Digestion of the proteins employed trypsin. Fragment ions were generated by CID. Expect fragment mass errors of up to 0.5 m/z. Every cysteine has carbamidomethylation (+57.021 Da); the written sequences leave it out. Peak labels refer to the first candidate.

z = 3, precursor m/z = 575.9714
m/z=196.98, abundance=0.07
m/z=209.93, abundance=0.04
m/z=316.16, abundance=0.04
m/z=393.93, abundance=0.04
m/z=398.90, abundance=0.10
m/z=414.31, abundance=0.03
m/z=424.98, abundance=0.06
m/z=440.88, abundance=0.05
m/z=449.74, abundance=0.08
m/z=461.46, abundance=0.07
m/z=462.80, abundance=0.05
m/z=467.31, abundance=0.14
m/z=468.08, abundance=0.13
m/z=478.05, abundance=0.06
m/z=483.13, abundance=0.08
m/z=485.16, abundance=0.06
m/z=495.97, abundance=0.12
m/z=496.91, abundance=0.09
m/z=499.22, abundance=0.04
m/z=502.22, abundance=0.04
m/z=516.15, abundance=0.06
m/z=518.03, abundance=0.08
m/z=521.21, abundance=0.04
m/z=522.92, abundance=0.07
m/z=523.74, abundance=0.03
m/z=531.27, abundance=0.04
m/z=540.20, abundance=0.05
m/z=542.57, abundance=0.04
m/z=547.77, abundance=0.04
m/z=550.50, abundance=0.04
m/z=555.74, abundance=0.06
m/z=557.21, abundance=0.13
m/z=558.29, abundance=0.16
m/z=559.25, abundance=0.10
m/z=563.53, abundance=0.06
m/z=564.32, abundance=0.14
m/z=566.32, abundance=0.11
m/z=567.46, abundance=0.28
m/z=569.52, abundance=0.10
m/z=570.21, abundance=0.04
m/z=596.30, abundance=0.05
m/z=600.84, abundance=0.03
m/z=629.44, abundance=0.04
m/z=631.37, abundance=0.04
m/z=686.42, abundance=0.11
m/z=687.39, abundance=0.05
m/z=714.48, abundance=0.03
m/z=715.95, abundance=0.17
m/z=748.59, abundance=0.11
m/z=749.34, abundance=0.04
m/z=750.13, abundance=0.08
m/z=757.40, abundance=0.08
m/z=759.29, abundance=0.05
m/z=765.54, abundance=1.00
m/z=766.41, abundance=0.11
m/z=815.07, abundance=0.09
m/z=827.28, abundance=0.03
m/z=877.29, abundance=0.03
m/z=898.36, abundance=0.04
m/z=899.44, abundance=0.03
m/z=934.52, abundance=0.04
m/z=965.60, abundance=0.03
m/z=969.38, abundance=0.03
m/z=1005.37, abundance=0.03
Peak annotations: 629.44 is y6; 686.42 is y7; 757.40 is y8; 550.50 is y12 2+; 600.84 is y13 2+; 715.95 is y15 2+; 765.54 is y16 2+; 815.07 is y17 2+; 827.28 is b8; 898.36 is b9; 449.74 is b9 2+; 969.38 is b10; 687.39 is y7 13C
Match: PVVETTAEAAAGDAKPAK [almost certain, 99%]
Mods: none | Molecular formula: C74H124N20O27 | Calculated mass: 1724.8945 Da | Error: -1.2 ppm | Intensity explained: 33% | Cleavage: one end was not made by the enzyme